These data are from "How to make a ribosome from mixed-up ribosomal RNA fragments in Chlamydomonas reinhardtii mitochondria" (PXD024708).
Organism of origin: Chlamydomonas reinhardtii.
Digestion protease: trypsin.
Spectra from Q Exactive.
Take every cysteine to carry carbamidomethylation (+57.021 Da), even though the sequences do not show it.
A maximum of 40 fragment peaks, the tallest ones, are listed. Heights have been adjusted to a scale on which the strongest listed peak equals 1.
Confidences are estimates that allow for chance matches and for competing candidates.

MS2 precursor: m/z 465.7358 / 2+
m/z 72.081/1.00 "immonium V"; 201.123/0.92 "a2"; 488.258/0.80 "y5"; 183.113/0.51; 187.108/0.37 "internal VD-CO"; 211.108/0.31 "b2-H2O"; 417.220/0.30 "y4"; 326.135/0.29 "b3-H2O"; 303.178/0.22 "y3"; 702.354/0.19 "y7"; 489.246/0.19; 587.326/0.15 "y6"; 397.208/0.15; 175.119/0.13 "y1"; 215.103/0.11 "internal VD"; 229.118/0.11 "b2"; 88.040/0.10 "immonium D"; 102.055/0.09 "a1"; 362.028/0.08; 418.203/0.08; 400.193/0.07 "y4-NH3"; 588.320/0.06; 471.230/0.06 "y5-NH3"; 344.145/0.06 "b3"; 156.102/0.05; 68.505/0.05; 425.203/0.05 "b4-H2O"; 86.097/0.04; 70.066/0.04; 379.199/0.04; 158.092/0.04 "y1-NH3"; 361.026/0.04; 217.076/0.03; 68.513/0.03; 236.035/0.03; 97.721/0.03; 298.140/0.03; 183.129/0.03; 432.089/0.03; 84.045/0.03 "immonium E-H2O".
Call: EVDVANGAR
Conf.: 99%
Modified residues: none
Formula: C37H63N13O15
Precursor mass error: +0.4 ppm
Matched intensity: 78%
Organism: Chlamydomonas reinhardtii